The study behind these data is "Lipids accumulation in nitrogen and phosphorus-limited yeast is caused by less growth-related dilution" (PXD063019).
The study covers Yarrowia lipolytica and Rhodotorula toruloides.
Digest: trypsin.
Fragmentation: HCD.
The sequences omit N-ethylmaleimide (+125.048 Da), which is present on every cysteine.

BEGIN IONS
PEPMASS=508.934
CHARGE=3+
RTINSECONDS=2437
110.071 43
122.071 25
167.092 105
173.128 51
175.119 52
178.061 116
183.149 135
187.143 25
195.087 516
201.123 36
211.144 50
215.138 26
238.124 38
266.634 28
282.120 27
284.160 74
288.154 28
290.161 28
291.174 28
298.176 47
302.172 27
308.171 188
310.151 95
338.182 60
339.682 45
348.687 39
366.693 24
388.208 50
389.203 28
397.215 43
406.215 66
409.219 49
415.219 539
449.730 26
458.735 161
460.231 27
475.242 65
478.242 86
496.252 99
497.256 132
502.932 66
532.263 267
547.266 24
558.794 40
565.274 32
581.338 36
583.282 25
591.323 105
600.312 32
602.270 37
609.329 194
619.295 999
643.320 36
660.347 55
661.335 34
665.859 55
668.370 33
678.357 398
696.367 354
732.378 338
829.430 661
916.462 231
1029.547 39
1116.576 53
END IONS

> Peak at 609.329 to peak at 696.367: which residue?
Delta = 87.038; match: serine (S) (residue mass 87.032).

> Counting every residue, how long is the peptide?
It contains 14 residues.

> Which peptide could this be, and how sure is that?
GHLTSLSPLSGHYR
Confidence: confident

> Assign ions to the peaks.
110.07 Imm-H
167.09 a2+
173.13 int. SL-CO
175.12 y1+
183.15 int. PL-CO
187.14 int. LT-CO
195.09 b2+
201.12 int. SL
211.14 int. PL
215.14 int. LT
238.12 y3++
266.63 y4++
282.12 int. SGH
284.16 int. LTS-H2O
288.15 int. SLS
290.16 b3-H2O+
298.18 int. LSP
302.17 int. LTS
308.17 b3+
310.15 y5++
338.18 y2+
339.68 b7-H2O++
348.69 b7++
366.69 y6++
388.21 b8-H2O++
389.20 int. TSLS
397.22 b8++
406.22 y7-H2O++
409.22 b4+
415.22 y7++
449.73 y8-H2O++
458.74 y8++
475.24 y3+
478.24 b5-H2O+
496.25 b5+
502.93 prec-H2O+++
532.26 y4+
558.79 y10++
581.34 a6+
591.32 b6-H2O+
600.31 y11-H2O++
602.27 y5-NH3+
609.33 b6+
619.30 y5+
665.86 y12++
668.37 a7+
678.36 b7-H2O+
696.37 b7+
732.38 y6+
829.43 y7+
916.46 y8+
1029.55 y9+
1116.58 y10+

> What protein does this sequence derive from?
Golgi transport protein Sly1 (Rt10032_c07g3162, A0A511KGV4, Rhodotorula toruloides), residues 1108 to 1121 (other genes whose proteins hold it: 2).

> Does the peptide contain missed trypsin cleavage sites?
No.

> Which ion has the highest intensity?
Ion y5+ is the peak at m/z 619.295: the last 5 residues (SGHYR), charge 1+.